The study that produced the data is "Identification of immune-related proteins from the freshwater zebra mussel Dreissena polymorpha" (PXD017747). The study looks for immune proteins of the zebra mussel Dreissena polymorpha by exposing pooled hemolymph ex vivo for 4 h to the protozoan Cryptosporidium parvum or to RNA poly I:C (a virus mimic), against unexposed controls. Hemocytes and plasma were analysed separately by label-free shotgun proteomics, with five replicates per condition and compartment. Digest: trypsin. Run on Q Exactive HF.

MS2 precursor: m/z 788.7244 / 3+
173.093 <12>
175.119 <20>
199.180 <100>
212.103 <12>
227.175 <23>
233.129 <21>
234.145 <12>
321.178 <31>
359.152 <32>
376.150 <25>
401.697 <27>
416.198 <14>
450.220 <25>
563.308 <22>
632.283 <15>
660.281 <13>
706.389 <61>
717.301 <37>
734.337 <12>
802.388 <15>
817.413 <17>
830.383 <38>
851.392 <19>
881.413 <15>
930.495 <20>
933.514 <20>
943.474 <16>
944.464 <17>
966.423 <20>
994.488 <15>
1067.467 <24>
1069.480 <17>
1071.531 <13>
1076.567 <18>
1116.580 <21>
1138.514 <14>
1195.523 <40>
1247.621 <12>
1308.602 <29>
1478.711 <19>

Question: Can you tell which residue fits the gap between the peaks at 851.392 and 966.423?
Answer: The residue mass of aspartate (D) is 115.027, which matches the gap of 115.031.

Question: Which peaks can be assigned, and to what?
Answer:
mz,ion
199.180,a2
1195.523,y11
717.301,PYDFHG internal
321.178,y3
1308.602,y12
450.220,y4
376.150,PYD internal
1067.467,y9
227.175,b2
563.308,y5
966.423,y8
851.392,y7
1478.711,y14
1069.480,y19++
943.474,b8
1138.514,y10
660.281,PYDFH internal
234.145,y2
173.093,AT internal

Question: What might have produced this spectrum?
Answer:
* LLPYDFHGILGATDC(cam)QIESSK (confidence 99%)

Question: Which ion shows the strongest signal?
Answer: You are looking at a2 at m/z 199.180, which corresponds to the first 2 residues (LL), charge 1+, minus CO.